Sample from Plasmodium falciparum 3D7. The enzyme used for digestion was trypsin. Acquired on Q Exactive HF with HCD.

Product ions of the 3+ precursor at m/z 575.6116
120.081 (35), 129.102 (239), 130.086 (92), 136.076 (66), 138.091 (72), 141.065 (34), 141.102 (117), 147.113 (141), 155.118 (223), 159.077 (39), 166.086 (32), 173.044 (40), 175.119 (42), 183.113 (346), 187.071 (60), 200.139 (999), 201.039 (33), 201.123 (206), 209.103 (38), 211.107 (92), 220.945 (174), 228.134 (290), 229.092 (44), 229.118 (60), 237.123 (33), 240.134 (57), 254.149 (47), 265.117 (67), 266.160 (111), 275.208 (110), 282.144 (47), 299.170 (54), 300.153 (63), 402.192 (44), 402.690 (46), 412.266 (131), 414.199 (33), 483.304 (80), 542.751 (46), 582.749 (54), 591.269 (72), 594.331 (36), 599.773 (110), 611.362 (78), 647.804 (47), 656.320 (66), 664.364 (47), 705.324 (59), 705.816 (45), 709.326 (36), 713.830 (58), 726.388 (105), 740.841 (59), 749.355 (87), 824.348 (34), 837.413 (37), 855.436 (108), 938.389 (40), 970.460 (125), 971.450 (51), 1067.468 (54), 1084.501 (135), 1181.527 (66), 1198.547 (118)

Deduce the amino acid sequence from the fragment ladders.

Precursor neutral mass is 1723.813 Da (m/z 575.6116, charge state 3+).

y series, C-terminal residue first, counted from water plus a proton (19.018):
y1 147.113: +128.095 = K
y2 275.208: +128.095 = K
y3 412.266: +137.058 = H
y4 483.304: +71.038 = A
y5 611.362: +128.058 = Q
y6 726.388: +115.026 = D
y7 855.436: +129.048 = E
y8 970.460: +115.024 = D
y9 1084.501: +114.041 = N
y10 1198.547: +114.046 = N
From the last y ion to the whole peptide (MH+): 526.27 = an unresolved gap

The b-ion series, read from the N-terminus, with a start of 1.007 (one proton):
b2 228.134: +227.127 = tentatively A + R, or L/I + N, or Q + V, order unknown
b3 299.170: +71.036 = A
b4 414.199: +115.029 = D

Joining the ladders at b 414.199 and y 1198.547: 113.08 = L/I

So far the sequence reads [227.127]ADLNNDEDQAHKK, with masses in place of the unread parts. L stands for leucine or isoleucine, which have the same mass.

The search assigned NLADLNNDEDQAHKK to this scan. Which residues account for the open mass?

NL accounts for the 227.127 gap (calc. 227.127).
Whole peptide: calculated 1723.813 Da, measured 1723.813.

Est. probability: 99%
Peak annotations: 129.102: y_1-H2O, 130.086: y_1-NH3, 147.113: y_1, 159.077: int AD-CO, 187.071: int AD, 200.139: a_2, 201.123: int DL-CO, 209.103: int AH, 211.107: b_2-NH3, 228.134: b_2, 229.092: int NN, 229.118: int DL, 266.160: int HK, 275.208: y_2, 282.144: b_3-NH3, 299.170: b_3, 300.153: int LAD, 412.266: y_3, 414.199: b_4, 483.304: y_4, 542.751: y_9(2+), 591.269: y_10-NH3(2+), 594.331: y_5-NH3, 599.773: y_10(2+), 611.362: y_5, 647.804: y_11-NH3(2+), 656.320: y_11(2+), 705.324: y_12-NH3(2+), 713.830: y_12(2+), 726.388: y_6, 740.841: y_13-NH3(2+), 749.355: y_13(2+), 837.413: y_7-H2O, 855.436: y_7, 970.460: y_8, 1067.468: y_9-NH3, 1084.501: y_9, 1181.527: y_10-NH3, 1198.547: y_10